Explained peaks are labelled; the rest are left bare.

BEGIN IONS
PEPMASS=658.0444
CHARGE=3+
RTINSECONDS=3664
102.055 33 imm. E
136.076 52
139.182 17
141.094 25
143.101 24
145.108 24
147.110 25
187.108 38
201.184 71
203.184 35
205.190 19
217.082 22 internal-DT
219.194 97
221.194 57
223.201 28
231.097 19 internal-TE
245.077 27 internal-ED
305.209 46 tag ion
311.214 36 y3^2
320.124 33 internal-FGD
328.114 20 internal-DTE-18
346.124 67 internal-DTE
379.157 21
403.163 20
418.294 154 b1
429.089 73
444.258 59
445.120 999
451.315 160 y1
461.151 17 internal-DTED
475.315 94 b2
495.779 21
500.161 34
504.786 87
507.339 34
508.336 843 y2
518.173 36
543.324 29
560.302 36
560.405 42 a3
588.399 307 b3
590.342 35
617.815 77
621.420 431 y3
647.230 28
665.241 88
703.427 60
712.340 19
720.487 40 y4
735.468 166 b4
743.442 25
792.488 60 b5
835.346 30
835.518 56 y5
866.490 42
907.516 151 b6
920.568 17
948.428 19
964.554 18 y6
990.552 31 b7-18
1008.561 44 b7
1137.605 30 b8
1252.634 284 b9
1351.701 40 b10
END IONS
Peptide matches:
- (+304.21)-LGIFGDTEDVLGK(+304.21), 0.99
Molecular formula: C75[13C]14H146N20[15N]2O27; Error: -1.2 ppm; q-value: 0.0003; Protein match: Sarcoplasmic/endoplasmic reticulum calcium ATPase 3 (Atp2a3, P18596); Neutral mass: 1971.111 Da; Order taken from the database: none

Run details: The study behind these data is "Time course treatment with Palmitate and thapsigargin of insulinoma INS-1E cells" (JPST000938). Sample organism: Rattus rattus. Conditions of this sample: material: INS-1E insulinoma cells; strain: INS-1E. For digestion, trypsin was used. For these measurements the instrument was LTQ Orbitrap Velos and fragmentation was done by HCD.